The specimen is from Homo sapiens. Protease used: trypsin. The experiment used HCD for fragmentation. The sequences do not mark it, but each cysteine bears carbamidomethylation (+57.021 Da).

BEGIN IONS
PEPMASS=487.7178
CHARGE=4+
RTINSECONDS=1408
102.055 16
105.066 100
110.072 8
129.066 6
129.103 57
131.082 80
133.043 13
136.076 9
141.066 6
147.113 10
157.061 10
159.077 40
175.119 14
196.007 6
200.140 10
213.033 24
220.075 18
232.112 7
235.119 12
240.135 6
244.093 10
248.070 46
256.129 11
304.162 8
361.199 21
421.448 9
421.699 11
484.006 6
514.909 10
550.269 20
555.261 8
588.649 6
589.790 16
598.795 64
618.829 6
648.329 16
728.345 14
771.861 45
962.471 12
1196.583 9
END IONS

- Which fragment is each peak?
  175.119 y(1), 361.199 y(2), 962.471 y(8), 550.269 y(9)++, 1196.583 y(10), 598.795 y(10)++, 648.329 y(11)++, 728.345 y(12)++, 771.861 y(13)++, 514.909 y(13)+++, 248.070 b(2), 589.790 y(10)-H2O++, 220.075 a(2), 102.055 imm E, 110.072 imm H, 133.043 imm C(cam)

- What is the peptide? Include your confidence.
  1) SCSASCVPHGAKDTEWR	99%